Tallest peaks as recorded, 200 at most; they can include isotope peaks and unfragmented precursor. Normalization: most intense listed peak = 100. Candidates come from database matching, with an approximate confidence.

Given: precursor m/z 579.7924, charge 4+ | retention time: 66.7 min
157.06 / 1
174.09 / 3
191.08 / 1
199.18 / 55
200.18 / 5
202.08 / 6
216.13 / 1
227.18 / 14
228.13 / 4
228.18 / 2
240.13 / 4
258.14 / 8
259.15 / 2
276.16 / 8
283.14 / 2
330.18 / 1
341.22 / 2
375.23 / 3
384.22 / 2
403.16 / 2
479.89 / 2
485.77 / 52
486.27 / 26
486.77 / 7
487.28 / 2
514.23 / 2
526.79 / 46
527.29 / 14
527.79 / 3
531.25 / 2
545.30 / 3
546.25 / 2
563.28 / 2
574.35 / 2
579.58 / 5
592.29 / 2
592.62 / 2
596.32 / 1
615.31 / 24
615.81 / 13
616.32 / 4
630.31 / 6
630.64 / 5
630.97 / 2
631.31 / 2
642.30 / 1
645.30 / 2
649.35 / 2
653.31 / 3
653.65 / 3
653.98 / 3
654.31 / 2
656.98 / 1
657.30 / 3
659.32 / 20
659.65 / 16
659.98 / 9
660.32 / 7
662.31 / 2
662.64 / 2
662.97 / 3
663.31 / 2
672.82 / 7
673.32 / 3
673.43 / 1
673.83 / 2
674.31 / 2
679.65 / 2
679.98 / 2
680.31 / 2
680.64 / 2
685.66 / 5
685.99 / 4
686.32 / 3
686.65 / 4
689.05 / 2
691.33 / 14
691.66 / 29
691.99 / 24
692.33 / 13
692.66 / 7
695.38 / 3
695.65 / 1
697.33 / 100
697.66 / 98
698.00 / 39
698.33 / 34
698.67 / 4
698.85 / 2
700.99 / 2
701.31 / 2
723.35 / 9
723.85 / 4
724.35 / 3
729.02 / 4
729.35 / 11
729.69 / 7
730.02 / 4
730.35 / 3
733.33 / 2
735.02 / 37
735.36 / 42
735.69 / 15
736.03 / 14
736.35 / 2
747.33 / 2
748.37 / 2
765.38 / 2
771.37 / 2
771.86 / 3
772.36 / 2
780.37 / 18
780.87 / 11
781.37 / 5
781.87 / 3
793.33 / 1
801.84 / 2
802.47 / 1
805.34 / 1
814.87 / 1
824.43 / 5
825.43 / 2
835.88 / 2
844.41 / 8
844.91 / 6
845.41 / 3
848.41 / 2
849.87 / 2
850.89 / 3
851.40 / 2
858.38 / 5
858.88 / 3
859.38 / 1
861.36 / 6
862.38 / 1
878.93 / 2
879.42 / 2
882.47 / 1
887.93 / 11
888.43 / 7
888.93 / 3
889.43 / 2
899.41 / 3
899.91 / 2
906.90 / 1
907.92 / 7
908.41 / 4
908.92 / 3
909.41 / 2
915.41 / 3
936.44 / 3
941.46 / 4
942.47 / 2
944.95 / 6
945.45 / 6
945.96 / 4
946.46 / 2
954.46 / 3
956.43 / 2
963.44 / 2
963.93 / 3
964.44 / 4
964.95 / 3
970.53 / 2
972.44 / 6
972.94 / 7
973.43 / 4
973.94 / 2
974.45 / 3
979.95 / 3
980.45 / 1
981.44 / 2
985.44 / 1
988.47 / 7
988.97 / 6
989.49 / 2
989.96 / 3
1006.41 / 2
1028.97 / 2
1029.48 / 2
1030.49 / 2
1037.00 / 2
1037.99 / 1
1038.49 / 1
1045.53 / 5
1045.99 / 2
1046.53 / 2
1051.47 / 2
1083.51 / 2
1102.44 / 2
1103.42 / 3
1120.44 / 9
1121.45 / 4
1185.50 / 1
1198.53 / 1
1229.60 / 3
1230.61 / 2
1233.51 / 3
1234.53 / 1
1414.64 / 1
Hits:
1) IINSNSKNTDGSDYRYLVEK: 0.99
Monoisotopic mass: 2315.1394 Da; Share of listed intensity explained: 64%; Protein match: Argininosuccinate lyase (GPL26_29645, A0AA41FMU1); Species: Enterocloster citroniae; Observed mass: 2315.140 Da; Order not shown by the fragments: G11-D13, Y14-L17, E19-K20
Assignments: y(18)³⁺ (697.33); y(18)³⁺ M+1 (697.66); a(2) (199.18); y(7)²⁺ (485.77); y(19)³⁺ M+1 (735.36); y(18)³⁺ M+2 (698.00); y(19)³⁺ (735.02); y(18)³⁺ M+3 (698.33); y(7)²⁺ M+1 (486.27); y(10)²⁺ (615.31); y(17)³⁺ (659.32); y(13)²⁺ (780.37); y(17)³⁺ M+1 (659.65); y(19)³⁺ M+2 (735.69); b(2) (227.18); y(19)³⁺ M+3 (736.03); y(10)²⁺ M+1 (615.81); y(15)²⁺ (887.93); y(13)²⁺ M+1 (780.87); y(17)³⁺ M+2 (659.98); y(12)²⁺ (723.35); y(2)-H2O (258.14); y(2) (276.16); y(15)²⁺ M+1 (888.43); y(17)²⁺ (988.47); y(7)²⁺ M+2 (486.77); y(17)³⁺ M+3 (660.32); y(11)²⁺ (672.82); y(16)²⁺ (944.95); int. NS (202.08); y(17)²⁺ M+1 (988.97); y(16)²⁺ M+1 (945.45); y(16)³⁺ (630.31); a(2) M+1 (200.18); y(16)³⁺ M+1 (630.64); y(13)²⁺ M+2 (781.37); y(10)²⁺ M+2 (616.32); y(16)²⁺ M+2 (945.96); y(12)²⁺ M+1 (723.85); int. IN (228.13); y(12)²⁺ M+2 (724.35); y(16)-NH3²⁺ (936.44); y(3) (375.23); y(13)²⁺ M+3 (781.87); y(15)²⁺ M+2 (888.93); y(11)²⁺ M+1 (673.32); y(17)-NH3²⁺ (979.95); y(10) (1229.60); int. NS-CO (174.09); y(13)-NH3²⁺ (771.86); int. NSNS (403.16); y(7) (970.53); y(15)³⁺ (592.29); y(15)²⁺ M+3 (889.43); y(15)-H2O²⁺ (878.93); y(16)³⁺ M+2 (630.97); y(7)²⁺ M+3 (487.28); b(3) (341.22); y(2)-H2O M+1 (259.15); b(2) M+1 (228.18); y(16)³⁺ M+3 (631.31); y(15)-H2O²⁺ M+1 (879.42); y(10) M+1 (1230.61); y(16)²⁺ M+3 (946.46); y(15)³⁺ M+1 (592.62); y(13)-H2O²⁺ (771.37); y(13)-NH3²⁺ M+1 (772.36); y(14)³⁺ (563.28); int. YRYL (596.32); y(17)-NH3²⁺ M+1 (980.45); int. SK (216.13); int. NSK (330.18)

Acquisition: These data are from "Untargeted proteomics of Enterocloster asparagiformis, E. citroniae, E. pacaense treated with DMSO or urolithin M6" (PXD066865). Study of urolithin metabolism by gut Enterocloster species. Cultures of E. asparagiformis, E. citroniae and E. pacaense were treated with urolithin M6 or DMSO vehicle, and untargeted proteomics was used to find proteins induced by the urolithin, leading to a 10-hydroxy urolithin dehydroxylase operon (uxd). Experimental condition: material: cell lysate; treatment: vehicle (DMSO); time: 4 h. For digestion, trypsin was used. Instrument: Orbitrap Fusion.